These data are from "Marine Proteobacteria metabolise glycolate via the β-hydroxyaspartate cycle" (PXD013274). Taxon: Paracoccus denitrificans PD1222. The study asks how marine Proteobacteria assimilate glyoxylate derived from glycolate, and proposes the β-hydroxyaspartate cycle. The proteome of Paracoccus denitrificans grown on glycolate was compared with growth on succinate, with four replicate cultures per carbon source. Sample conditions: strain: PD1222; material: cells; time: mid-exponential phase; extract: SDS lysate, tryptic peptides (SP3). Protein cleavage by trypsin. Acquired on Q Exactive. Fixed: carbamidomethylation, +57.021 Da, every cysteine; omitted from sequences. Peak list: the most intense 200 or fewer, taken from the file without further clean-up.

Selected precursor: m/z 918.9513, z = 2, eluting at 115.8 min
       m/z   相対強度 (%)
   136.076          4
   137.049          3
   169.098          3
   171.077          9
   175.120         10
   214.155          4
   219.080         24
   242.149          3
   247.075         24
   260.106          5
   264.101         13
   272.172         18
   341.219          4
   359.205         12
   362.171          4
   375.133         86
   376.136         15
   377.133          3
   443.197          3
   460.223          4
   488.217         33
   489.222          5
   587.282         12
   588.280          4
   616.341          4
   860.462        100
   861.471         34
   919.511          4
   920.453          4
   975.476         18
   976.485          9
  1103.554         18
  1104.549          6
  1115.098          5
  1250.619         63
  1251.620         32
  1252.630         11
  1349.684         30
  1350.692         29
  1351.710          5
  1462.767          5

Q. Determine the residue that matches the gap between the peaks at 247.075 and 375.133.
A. It works out to 128.058, which fits glutamine (Q) (residue mass 128.059).

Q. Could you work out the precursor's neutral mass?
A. Neutral mass = 2 × (m/z − 1.00728) = 1835.888 Da.

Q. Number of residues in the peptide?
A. Its length is 16 residues.

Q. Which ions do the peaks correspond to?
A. y1 = 175.120, internal QI-CO = 214.155, a2 = 219.080, internal QI = 242.149, b2 = 247.075, internal MQ = 260.106, y2 = 272.172, internal QIV = 341.219, y3 = 359.205, b3 = 375.133, b3 M+1 = 376.136, a4 = 460.223, b4 = 488.217, b4 M+1 = 489.222, b5 = 587.282, b5 M+1 = 588.280, y6 = 616.341, y8 = 860.462, y8 M+1 = 861.471, y10 = 1103.554, y10 M+1 = 1104.549, y11 = 1250.619, y11 M+1 = 1251.620, y11 M+2 = 1252.630, y12 = 1349.684, y12 M+1 = 1350.692, y13 = 1462.767

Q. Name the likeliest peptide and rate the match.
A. DMQIVFQDPFGSLSPR
Assignment confidence: confident

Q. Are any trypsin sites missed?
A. The peptide contains none.

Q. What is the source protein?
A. ABC transporter related protein (Pden_1804, A1B307), residues 360 to 375.

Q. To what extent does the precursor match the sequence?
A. The calculated value is m/z 918.9511, and the resulting error is +0.2 ppm.